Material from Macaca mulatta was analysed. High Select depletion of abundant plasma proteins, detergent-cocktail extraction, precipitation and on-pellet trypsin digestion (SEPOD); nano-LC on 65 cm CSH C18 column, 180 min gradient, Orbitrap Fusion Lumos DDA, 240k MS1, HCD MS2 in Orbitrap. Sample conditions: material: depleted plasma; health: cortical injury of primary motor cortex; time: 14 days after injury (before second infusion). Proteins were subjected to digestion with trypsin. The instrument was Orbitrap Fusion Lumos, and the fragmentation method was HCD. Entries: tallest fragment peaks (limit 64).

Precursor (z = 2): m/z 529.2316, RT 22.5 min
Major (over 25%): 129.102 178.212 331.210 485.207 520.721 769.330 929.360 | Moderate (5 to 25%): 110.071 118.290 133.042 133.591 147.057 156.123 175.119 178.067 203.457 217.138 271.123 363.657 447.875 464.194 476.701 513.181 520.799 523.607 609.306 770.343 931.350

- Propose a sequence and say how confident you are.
  KC[Carbamidomethyl]C[Carbamidomethyl]YDGVR (0.99)

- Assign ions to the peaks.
  y1 = 175.119, y3 = 331.210, y5 = 609.306, y6 = 769.330, y7 = 929.360, b2-18 = 271.123, prec-17^2 = 520.721, immonium C(cam) = 133.042

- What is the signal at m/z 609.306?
  The ion y5 accounts for m/z 609.306: the last 5 residues (YDGVR), charge 1+.

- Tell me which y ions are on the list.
  y1, y3, y5, y6 and y7.